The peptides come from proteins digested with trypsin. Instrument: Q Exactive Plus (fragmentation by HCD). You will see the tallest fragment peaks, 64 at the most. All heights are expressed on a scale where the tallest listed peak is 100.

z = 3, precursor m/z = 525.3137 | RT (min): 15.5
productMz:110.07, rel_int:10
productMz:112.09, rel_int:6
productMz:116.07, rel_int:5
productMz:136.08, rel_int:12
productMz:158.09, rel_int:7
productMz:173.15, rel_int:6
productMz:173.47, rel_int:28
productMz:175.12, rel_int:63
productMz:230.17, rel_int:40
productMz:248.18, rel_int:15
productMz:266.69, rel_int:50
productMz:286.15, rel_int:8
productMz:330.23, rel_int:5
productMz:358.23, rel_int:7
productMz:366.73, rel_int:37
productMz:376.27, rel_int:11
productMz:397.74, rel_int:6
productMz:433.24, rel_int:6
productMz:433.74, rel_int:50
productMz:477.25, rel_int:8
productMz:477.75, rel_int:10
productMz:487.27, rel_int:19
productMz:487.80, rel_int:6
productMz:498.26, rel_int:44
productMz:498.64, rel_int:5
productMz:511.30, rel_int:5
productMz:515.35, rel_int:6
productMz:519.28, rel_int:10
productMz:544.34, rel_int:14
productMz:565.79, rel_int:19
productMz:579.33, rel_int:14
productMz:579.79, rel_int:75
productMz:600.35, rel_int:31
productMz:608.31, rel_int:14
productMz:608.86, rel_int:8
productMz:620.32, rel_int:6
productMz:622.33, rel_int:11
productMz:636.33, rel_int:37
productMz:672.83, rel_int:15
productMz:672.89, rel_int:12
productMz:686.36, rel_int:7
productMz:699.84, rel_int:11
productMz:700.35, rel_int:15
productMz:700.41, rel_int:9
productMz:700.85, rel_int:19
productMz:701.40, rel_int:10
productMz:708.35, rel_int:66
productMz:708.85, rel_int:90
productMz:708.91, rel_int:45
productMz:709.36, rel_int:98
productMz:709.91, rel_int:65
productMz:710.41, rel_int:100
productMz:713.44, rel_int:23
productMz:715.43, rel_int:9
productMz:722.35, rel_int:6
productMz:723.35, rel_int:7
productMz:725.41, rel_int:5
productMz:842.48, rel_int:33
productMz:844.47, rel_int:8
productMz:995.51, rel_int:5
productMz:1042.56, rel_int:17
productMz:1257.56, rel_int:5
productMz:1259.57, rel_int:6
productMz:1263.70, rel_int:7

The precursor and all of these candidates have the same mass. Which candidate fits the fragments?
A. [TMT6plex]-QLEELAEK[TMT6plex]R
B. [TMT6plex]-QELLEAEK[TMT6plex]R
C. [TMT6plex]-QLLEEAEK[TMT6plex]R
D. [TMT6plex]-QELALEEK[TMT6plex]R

Selected: B, [TMT6plex]-QELLEAEK[TMT6plex]R. Compare the matched b and y ions: 10 for A, 13 for B, 9 for C and 10 for D.

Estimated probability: 99%
Assigned peaks:
y1+	175.12
y2++	266.69
intact tag	230.17
y4++	366.73
b5+	842.48
b3+	600.35
b4+	713.44
b2+	487.27
b7+	1042.56
y7++	544.34
b8++	700.41
y4-NH3+	715.43
y8++	608.86
y5-NH3+	844.47
y1-NH3+	158.09
b1+	358.23
imm R-NH3	112.09
y6++	487.80
y2-NH3+	515.35
a1+	330.23